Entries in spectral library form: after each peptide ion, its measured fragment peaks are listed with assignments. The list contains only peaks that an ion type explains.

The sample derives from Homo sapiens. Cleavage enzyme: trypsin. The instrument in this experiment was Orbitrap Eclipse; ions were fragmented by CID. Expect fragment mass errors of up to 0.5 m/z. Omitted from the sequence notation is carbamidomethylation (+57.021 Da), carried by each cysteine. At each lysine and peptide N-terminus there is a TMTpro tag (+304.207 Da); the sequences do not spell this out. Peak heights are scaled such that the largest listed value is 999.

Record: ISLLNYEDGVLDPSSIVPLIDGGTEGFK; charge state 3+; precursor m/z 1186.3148
* 1437.79 -> 999 [y11]
* 961.25 -> 759 [y16++]
* 1636.89 -> 650 [b12]
* 1438.82 -> 613 [y11 isotope]
* 1637.92 -> 567 [b12 isotope]
* 719.64 -> 544 [y11++]
* 1002.21 -> 501 [b16-H2O++]
* 1060.71 -> 465 [b17++]
* 1114.61 -> 394 [y8]
* 1408.73 -> 380 [b10]
* 1536.89 -> 378 [y12]
* 1521.83 -> 355 [b11]
* 1018.53 -> 277 [y17++]
* 655.38 -> 271 [y3]
* 1115.59 -> 259 [y8 isotope]
* 1537.94 -> 255 [y12 isotope]
* 769.02 -> 251 [y12++]
* 1522.79 -> 238 [b11 isotope]
* 999.60 -> 221 [y7]
* 1409.67 -> 198 [b10 isotope]
* 705.02 -> 191 [b10++]
* 1553.89 -> 184 [b27++]
* 451.37 -> 174 [y1]
* 1252.70 -> 129 [b8]
* 1442.96 -> 118 [b25-H2O++]
* 1419.80 -> 117 [y11-H2O]
* 867.63 -> 116 [b13++ or y5-H2O]
* 1137.66 -> 110 [b7]
* 1008.50 -> 104 [b6]
* 1308.59 -> 93 [b22++]
* 784.50 -> 92 [y4]
* 1227.75 -> 92 [y9]
Confidence: confident

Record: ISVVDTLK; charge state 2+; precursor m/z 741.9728
* 818.49 -> 999 [b5]
* 665.49 -> 964 [y3]
* 451.37 -> 923 [y1]
* 1065.60 -> 812 [y7]
* 418.34 -> 588 [b1]
* 780.44 -> 540 [y4]
* 703.42 -> 480 [b4]
* 564.45 -> 395 [y2]
* 879.56 -> 391 [y5]
* 1032.65 -> 317 [b7]
* 604.39 -> 284 [b3]
* 732.89 -> 244 [parent-H2O++]
* 1033.74 -> 210 [b7 isotope]
* 919.43 -> 205 [b6]
* 1066.60 -> 204 [y7 isotope]
* 390.28 -> 192 [a1]
* 819.53 -> 188 [b5 isotope]
* 666.51 -> 187 [y3 isotope]
* 978.69 -> 180 [y6]
* 586.42 -> 175 [b3-H2O]
* 505.37 -> 175 [b2]
* 704.47 -> 152 [b4 isotope]
* 880.61 -> 149 [y5 isotope]
Confidence: confident